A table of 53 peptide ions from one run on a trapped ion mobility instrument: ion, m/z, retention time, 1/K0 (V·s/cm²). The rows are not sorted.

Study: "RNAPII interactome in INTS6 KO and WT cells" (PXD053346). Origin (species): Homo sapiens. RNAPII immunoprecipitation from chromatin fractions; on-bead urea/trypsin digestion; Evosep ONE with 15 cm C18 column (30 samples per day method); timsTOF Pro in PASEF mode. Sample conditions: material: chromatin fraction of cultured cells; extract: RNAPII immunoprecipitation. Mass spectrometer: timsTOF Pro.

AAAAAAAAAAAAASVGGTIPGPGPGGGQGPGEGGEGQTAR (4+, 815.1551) RT 29.9 min; 1/K0 = 1.037
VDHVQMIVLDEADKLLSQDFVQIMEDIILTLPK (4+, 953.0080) RT 43.1 min; 1/K0 = 0.982
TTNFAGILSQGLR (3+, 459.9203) RT 33.9 min; 1/K0 = 0.775
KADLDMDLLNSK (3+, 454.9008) RT 23.9 min; 1/K0 = 0.747
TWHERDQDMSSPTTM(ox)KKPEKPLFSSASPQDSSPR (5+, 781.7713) RT 14.0 min; 1/K0 = 0.969
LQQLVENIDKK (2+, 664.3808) RT 15.9 min; 1/K0 = 0.966
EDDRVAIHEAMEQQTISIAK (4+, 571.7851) RT 23.0 min; 1/K0 = 0.832
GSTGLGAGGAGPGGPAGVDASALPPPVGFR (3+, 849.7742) RT 32.2 min; 1/K0 = 0.946
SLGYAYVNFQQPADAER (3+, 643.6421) RT 27.9 min; 1/K0 = 0.848
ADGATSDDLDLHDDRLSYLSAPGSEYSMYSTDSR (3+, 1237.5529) RT 29.7 min; 1/K0 = 1.084
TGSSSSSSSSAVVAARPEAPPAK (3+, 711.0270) RT 12.0 min; 1/K0 = 0.946
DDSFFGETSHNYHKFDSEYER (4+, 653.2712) RT 21.9 min; 1/K0 = 0.864
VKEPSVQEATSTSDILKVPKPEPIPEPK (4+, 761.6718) RT 24.8 min; 1/K0 = 0.958
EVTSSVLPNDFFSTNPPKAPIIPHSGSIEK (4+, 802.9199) RT 32.0 min; 1/K0 = 1.007
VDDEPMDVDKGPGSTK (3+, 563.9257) RT 12.9 min; 1/K0 = 0.832
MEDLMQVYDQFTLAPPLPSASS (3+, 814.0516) RT 42.9 min; 1/K0 = 0.923
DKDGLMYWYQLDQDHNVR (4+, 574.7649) RT 29.7 min; 1/K0 = 0.823
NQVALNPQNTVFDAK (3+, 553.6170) RT 24.7 min; 1/K0 = 0.813
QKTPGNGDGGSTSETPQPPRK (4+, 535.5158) RT 7.1 min; 1/K0 = 0.813
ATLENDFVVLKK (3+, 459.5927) RT 24.3 min; 1/K0 = 0.732
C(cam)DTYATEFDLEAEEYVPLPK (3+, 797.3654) RT 39.8 min; 1/K0 = 0.985
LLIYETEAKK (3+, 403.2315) RT 16.7 min; 1/K0 = 0.717
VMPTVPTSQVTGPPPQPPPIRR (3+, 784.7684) RT 24.0 min; 1/K0 = 0.924
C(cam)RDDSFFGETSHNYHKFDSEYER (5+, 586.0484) RT 19.0 min; 1/K0 = 0.842
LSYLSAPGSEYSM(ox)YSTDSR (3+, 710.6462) RT 25.1 min; 1/K0 = 0.880
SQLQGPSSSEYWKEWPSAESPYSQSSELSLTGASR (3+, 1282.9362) RT 32.0 min; 1/K0 = 1.123
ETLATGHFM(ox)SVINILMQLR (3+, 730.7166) RT 42.8 min; 1/K0 = 0.877
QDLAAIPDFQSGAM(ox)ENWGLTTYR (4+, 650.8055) RT 39.3 min; 1/K0 = 0.993
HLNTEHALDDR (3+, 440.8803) RT 8.4 min; 1/K0 = 0.754
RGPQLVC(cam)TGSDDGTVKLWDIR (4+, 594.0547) RT 27.7 min; 1/K0 = 0.847
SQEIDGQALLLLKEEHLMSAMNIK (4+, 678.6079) RT 36.5 min; 1/K0 = 0.914
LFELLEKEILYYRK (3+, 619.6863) RT 37.9 min; 1/K0 = 0.869
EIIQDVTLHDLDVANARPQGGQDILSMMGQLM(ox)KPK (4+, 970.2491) RT 38.4 min; 1/K0 = 1.125
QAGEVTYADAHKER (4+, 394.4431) RT 7.3 min; 1/K0 = 0.715
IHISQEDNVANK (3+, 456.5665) RT 10.8 min; 1/K0 = 0.702
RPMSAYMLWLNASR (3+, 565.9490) RT 32.1 min; 1/K0 = 0.845
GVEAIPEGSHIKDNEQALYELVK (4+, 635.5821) RT 29.2 min; 1/K0 = 0.873
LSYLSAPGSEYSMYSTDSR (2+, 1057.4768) RT 27.8 min; 1/K0 = 1.132
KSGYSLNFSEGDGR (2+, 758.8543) RT 17.5 min; 1/K0 = 0.970
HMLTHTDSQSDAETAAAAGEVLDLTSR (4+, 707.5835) RT 27.9 min; 1/K0 = 0.948
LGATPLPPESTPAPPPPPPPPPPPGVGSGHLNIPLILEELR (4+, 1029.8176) RT 42.7 min; 1/K0 = 1.202
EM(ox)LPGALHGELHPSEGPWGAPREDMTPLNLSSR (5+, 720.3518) RT 29.1 min; 1/K0 = 0.971
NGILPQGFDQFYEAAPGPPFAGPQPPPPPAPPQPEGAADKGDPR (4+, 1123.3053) RT 39.8 min; 1/K0 = 0.989
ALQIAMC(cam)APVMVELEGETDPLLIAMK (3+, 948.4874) RT 42.8 min; 1/K0 = 1.176
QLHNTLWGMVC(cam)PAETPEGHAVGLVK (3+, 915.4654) RT 30.3 min; 1/K0 = 1.001
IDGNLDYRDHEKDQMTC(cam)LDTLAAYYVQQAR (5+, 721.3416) RT 34.5 min; 1/K0 = 0.940
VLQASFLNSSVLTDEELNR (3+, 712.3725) RT 35.5 min; 1/K0 = 0.958
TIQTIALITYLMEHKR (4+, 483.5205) RT 39.4 min; 1/K0 = 0.764
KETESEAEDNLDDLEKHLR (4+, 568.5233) RT 23.0 min; 1/K0 = 0.815
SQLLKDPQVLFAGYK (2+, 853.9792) RT 30.0 min; 1/K0 = 1.088
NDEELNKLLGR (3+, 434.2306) RT 23.8 min; 1/K0 = 0.725
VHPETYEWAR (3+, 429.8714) RT 15.6 min; 1/K0 = 0.733
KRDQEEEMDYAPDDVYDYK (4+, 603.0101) RT 19.8 min; 1/K0 = 0.870